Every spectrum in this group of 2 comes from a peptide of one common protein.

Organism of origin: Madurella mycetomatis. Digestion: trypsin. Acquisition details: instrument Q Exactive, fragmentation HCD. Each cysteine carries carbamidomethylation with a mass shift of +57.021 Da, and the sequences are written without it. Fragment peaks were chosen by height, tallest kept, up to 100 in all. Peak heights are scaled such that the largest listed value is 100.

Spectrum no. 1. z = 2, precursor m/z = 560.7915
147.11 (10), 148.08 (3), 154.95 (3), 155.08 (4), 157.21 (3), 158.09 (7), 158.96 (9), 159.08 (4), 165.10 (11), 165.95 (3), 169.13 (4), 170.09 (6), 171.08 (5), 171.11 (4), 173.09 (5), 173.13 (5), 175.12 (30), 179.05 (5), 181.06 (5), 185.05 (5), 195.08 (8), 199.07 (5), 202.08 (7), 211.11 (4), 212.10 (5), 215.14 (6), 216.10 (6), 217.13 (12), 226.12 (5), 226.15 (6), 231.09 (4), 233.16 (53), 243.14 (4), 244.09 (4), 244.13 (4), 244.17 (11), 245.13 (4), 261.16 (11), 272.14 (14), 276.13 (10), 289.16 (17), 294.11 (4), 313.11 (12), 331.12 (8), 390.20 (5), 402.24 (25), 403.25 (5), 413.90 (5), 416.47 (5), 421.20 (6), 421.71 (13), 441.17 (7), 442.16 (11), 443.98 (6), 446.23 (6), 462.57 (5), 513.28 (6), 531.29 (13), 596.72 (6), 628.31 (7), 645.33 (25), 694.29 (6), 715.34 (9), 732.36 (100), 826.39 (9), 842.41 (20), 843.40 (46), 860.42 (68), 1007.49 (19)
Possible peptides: {"LFQSNELNR": 0.99}
Assignments:
175.12,y1
289.16,y2
402.24,y3
531.29,y4
645.33,y5
732.36,y6
860.42,y7
1007.49,y8
261.16,b2
158.09,y1-NH3
272.14,y2-NH3
513.28,y4-H2O
628.31,y5-NH3
715.34,y6-NH3
842.41,y7-H2O
843.40,y7-NH3
421.71,y7-H2O++
233.16,a2
202.08,int(SN)
216.10,int(QS)
244.09,int(NE)
276.13,int(FQ)
313.11,int(SNE-H2O)
331.12,int(SNE)

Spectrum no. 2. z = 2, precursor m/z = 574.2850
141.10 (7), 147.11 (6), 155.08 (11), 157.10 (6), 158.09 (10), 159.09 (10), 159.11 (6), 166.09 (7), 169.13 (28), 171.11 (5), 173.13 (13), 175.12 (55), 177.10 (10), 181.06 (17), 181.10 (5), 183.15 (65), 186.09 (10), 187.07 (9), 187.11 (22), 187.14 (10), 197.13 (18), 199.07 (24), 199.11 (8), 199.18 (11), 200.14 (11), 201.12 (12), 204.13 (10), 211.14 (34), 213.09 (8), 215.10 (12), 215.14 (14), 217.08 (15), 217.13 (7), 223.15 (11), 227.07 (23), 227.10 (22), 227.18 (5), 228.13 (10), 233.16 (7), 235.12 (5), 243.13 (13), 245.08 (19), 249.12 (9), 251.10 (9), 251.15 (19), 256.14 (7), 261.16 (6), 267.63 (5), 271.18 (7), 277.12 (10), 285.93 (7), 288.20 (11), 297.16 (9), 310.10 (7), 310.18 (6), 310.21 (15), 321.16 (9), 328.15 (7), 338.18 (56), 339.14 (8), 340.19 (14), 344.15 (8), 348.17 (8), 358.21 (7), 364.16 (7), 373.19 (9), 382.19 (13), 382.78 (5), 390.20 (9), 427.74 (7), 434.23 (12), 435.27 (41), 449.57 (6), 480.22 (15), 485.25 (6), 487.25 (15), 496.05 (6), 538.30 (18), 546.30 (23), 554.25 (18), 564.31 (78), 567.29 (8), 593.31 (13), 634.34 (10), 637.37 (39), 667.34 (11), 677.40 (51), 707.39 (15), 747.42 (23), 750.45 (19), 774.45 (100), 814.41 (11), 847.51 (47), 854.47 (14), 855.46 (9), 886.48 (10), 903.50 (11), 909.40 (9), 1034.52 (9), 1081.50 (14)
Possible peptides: {"EDEPIEFIR": 0.99}
Assignments:
175.12,y1
288.20,y2
435.27,y3
564.31,y4
677.40,y5
774.45,y6
903.50,y7
245.08,b2
158.09,y1-NH3
271.18,y2-NH3
546.30,y4-H2O
227.07,b2-H2O
217.08,a2
340.19,int(EPI)
390.20,int(IEF)
487.25,int(PIEF)

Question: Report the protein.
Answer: Importin alpha re-exporter (MMYC01_202477, A0A175WC40).

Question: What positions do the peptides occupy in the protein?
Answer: LFQSNELNR (139-147), EDEPIEFIR (338-346).

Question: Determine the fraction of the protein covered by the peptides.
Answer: Residue count: 18 covered of 941 total (2%).